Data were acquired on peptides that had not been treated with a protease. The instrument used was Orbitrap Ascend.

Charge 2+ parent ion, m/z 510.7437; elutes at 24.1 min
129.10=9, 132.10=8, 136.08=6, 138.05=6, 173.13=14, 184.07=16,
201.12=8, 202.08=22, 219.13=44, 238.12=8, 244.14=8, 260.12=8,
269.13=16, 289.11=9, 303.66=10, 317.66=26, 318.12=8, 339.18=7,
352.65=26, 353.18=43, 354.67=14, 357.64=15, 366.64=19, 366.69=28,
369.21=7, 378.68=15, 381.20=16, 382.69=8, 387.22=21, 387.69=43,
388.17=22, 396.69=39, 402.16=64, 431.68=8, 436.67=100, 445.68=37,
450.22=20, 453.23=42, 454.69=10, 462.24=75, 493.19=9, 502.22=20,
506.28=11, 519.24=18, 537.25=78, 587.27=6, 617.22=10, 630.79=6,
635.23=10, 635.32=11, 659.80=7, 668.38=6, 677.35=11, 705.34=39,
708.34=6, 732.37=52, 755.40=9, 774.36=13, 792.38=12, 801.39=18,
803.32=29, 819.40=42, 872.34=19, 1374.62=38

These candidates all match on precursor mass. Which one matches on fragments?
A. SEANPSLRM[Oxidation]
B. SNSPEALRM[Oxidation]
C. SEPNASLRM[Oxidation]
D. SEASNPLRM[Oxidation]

Answer: B

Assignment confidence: 0.99
Interpreted peaks: 184.07 -> b2-H2O | 202.08 -> b2 | 289.11 -> b3 | 366.69 -> y6 2+ | 506.28 -> y4 | 635.32 -> y5 | 668.38 -> y6-CH4SO | 732.37 -> y6 | 755.40 -> y7-CH4SO | 801.39 -> y7-H2O | 819.40 -> y7